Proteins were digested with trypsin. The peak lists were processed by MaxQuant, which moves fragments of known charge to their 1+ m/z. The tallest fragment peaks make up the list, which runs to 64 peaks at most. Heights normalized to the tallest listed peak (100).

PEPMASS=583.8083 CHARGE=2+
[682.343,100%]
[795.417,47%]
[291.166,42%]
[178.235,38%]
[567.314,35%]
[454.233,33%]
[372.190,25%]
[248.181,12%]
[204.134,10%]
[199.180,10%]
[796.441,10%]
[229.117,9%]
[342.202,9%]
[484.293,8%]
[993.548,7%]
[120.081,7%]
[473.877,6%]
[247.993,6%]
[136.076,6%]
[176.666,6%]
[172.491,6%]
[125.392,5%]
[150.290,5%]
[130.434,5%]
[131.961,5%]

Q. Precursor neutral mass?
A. 1165.602 Da, obtained as 2 × (m/z − 1.00728).

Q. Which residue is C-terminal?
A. Lysine (K)

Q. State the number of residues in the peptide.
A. Residues: 10.

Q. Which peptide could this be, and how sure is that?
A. [-17.0265]-QFLLDLYSGK (very high)

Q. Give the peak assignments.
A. y6+ 682.343; y7+ 795.417; y3+ 291.166; y5+ 567.314; y4+ 454.233; b3+ 372.190; y2+ 204.134; internal LD 229.117; internal LLD 342.202; imm. F 120.081; imm. Y 136.076